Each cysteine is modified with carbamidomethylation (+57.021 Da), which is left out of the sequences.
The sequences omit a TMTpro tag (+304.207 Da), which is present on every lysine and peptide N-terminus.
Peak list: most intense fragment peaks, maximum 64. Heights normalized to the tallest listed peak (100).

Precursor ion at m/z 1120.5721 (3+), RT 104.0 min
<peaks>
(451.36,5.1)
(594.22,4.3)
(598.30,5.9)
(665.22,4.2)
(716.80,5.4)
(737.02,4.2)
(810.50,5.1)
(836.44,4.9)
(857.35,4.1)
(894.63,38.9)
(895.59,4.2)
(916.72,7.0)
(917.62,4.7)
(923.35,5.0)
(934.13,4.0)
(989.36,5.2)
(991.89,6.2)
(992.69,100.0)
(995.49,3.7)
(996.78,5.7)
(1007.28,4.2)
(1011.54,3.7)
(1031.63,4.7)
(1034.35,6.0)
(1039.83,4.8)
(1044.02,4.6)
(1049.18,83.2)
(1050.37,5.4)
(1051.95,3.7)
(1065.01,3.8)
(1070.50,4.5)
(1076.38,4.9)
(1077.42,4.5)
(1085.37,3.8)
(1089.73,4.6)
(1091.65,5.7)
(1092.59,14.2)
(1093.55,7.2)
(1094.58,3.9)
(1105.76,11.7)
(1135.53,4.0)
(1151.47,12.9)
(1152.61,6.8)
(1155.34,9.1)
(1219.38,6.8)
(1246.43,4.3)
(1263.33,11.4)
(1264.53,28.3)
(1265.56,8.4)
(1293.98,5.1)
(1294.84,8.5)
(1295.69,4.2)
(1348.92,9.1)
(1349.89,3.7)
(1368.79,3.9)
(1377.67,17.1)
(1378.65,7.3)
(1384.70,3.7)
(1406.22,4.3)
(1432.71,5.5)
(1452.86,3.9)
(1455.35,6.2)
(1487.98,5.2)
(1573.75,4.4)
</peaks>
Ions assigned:
451.36,y1
810.50,y4
857.35,y12 2+
916.72,b14 2+
995.49,y6
1092.59,y7
1093.55,y7 isotope
1368.79,y9
1432.71,b10
1455.35,b23 2+
Ranked matches:
  AYHEQLSVAEITNACFEPANQ(deam)MVK | doubtful
  AYHEQLSVAEITNACFEPAN(deam)QMVK | doubtful
  AYHEQLSVAEITN(deam)ACFEPANQMVK | doubtful

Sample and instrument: The sample derives from Homo sapiens. Conditions of this sample: material: retina (macular punch inferior to fovea); mixed in multiplex: post-mortem interval 12 h and 18 h, 7 donors; fraction: high pH fraction 26% acetonitrile. The enzyme used for digestion was trypsin. Fragmentation: CID; instrument: Orbitrap Eclipse. Expect fragment mass errors of up to 0.5 m/z.